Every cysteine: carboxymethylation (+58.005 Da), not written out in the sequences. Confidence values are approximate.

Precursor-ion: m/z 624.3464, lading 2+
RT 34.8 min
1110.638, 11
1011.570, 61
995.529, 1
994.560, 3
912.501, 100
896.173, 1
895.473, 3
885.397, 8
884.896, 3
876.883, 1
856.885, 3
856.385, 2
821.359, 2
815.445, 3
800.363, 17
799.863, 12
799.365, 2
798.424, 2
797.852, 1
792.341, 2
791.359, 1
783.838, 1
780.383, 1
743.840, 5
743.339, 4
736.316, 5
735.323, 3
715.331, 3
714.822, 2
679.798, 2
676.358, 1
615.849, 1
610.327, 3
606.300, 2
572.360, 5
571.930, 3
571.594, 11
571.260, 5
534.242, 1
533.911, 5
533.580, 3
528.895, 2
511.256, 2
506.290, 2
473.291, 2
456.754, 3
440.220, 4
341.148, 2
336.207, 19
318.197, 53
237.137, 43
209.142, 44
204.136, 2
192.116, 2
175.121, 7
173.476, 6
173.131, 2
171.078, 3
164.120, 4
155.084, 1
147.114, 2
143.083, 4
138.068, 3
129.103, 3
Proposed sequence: HVVPNEVAVQR (confidence 99%)
Modifications: none
Elemental formula: C54H90N18O16
Monoisotopic mass: 1246.6782 Da
Error: +0.0 ppm
Share of listed intensity explained: 71%
Cleavages seen: 7 of 10
Order taken from the database: N5-E6, A8-Q10
Annotated peaks: y1 at 175.121; a2 at 209.142; b2 at 237.137; b3-H2O at 318.197; b3 at 336.207; internal PNE at 341.148; internal VPNE at 440.220; y8++ at 456.754; y4 at 473.291; y9++ at 506.290; internal PNEVA at 511.256; y5 at 572.360; internal PNEVAV at 610.327; y7-NH3 at 798.424; y7 at 815.445; y8-NH3 at 895.473; y8 at 912.501; y9 at 1011.570; y10 at 1110.638

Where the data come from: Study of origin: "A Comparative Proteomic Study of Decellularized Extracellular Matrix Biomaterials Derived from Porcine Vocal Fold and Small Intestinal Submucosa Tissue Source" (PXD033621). Source organism: Sus scrofa. Conditions of this sample: material: small intestinal submucosa; treatment: decellularized (commercial). Proteins were subjected to digestion with trypsin. Analysis was carried out on Orbitrap Fusion.